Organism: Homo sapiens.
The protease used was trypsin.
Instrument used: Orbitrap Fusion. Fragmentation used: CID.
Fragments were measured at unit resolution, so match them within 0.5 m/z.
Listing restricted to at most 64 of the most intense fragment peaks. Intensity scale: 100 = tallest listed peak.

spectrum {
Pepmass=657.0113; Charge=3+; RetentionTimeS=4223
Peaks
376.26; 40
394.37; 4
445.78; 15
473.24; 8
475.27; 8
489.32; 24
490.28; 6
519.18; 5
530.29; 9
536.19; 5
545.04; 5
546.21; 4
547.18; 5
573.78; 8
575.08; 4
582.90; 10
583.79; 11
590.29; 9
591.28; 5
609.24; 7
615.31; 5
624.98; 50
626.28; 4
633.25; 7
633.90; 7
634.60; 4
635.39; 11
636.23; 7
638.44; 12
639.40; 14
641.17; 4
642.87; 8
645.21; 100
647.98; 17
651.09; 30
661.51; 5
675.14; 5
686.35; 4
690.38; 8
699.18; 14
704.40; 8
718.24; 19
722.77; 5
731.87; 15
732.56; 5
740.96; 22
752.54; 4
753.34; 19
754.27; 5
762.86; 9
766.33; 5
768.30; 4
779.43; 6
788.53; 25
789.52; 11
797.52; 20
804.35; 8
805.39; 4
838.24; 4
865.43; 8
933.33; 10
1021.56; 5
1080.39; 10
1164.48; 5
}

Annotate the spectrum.
m/z 376.26: y(1) +K[+229.1629]
m/z 489.32: y(2) +L
m/z 590.29: y(3) +T
m/z 704.40: y(4) +N
m/z 575.08: y(8)++
m/z 675.14: y(10)++ +VT
m/z 1164.48: b(10)
m/z 582.90: b(10)++
m/z 633.25: b(11)++ +T
m/z 690.38: b(12)++ +N
m/z 740.96: b(13)++ +T
m/z 797.52: b(14)++ +L
m/z 686.35: y(4)-H2O
m/z 731.87: b(13)-H2O++
m/z 788.53: b(14)-H2O++ or y(5)-NH3
m/z 651.09: precursor-H2O+++
m/z 490.28: y(2) 13C

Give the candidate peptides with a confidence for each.
EC[+57.0215]HPPVTETLTNTLK[+229.1629] [confident]